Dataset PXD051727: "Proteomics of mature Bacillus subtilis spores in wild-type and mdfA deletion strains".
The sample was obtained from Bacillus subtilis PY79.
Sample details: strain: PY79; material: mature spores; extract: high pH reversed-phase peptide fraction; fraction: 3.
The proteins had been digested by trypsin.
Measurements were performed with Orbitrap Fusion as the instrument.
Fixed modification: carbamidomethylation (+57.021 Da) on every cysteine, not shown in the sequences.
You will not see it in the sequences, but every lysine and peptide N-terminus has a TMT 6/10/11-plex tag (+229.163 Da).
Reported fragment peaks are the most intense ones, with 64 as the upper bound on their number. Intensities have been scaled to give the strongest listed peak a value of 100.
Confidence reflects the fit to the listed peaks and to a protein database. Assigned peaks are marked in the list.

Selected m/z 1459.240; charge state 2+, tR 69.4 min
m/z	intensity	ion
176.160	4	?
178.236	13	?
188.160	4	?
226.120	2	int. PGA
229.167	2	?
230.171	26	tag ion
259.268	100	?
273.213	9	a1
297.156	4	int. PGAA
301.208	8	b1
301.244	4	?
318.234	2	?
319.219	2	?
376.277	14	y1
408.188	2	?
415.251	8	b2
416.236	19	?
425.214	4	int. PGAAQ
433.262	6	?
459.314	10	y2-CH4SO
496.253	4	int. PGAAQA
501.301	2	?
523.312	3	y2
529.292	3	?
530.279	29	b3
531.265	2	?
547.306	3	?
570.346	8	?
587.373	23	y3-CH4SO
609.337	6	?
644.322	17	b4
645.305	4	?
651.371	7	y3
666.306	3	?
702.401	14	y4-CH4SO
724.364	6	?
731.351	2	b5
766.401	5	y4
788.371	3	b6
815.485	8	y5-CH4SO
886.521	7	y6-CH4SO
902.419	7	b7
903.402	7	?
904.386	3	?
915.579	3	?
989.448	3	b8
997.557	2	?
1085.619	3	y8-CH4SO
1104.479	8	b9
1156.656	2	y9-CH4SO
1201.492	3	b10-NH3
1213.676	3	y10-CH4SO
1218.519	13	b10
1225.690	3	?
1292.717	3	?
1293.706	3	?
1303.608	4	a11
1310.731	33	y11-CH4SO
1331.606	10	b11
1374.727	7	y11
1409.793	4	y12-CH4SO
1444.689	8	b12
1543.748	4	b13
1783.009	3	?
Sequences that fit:
1. ANN[+0.9840]NSGNSN[+0.9840]NLLVPGAAQAIDQM[+15.9949]K (very low, 35%)
2. AN[+0.9840]NNSGNSN[+0.9840]NLLVPGAAQAIDQM[+15.9949]K (very low, 25%)
3. ANNN[+0.9840]SGNSN[+0.9840]NLLVPGAAQAIDQM[+15.9949]K (very low, 20%)
The site of the modification is ambiguous.